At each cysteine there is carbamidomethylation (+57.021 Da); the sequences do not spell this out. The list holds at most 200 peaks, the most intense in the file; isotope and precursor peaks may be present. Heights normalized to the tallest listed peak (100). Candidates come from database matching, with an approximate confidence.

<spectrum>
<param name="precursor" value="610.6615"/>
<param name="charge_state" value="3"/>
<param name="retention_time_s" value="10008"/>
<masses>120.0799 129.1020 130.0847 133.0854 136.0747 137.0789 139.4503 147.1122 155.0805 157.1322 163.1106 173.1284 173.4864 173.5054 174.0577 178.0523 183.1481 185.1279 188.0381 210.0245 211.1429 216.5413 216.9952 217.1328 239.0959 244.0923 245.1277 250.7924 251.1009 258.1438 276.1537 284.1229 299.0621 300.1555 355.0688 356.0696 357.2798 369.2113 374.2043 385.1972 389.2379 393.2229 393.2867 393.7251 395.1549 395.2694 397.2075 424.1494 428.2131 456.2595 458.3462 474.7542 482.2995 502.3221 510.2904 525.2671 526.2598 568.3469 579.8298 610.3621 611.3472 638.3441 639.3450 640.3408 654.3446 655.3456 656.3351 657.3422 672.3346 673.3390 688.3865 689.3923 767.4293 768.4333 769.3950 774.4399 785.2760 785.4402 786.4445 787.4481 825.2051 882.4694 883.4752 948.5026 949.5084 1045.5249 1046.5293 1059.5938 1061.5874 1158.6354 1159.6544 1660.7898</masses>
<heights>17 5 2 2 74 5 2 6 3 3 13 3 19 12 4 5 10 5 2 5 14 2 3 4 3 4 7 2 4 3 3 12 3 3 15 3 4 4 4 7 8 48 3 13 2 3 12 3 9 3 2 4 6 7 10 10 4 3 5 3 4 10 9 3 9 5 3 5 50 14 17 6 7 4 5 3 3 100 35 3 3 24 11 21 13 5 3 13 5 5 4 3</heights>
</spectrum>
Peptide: LAQDPFPLYPGELLEK
Probability: 99%
Competing matches: n/a
PTMs: none
Elemental formula: C87H132N18O25
Monoisotopic mass: 1828.9611 Da
Share of listed intensity explained: 74%
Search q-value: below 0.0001
Stretches of unproven order: L1-A2, Q3-D4, G11-E12
Ions assigned:
785.4402,y7
136.0747,immonium Y
672.3346,b6
393.2229,y7++
786.4445,y7 M+1
882.4694,b8
948.5026,y8
120.0799,immonium F
688.3865,y6
211.1429,int PL
673.3390,b6 M+1
949.5084,y8 M+1
393.7251,y7++ M+1
284.1229,int PGE
397.2075,int PGEL
883.4752,b8 M+1
183.1481,int PL-CO
510.2904,int PGELL
525.2671,b5
428.2131,b4
389.2379,y3
245.1277,int PF
767.4293,y7-H2O
502.3221,y4
689.3923,y6 M+1
147.1122,y1
129.1020,y1-H2O
1158.6354,y10
185.1279,b2
1045.5249,b9
769.3950,b7
137.0789,immonium Y M+1
1061.5874,y9
579.8298,y10++
374.2043,int PLY
474.7542,y8++
217.1328,int PF-CO
768.4333,y7-H2O M+1
244.0923,int QD
787.4481,y7 M+2
1046.5293,b9 M+1
276.1537,y2
258.1438,y2-H2O
300.1555,int GEL
157.1322,a2
155.0805,int PG
130.0847,y1-NH3

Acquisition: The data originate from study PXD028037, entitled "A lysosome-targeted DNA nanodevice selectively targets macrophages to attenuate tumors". Species sampled: Mus musculus. For digestion, trypsin was used. MS/MS on Orbitrap Fusion Lumos, fragmentation by HCD.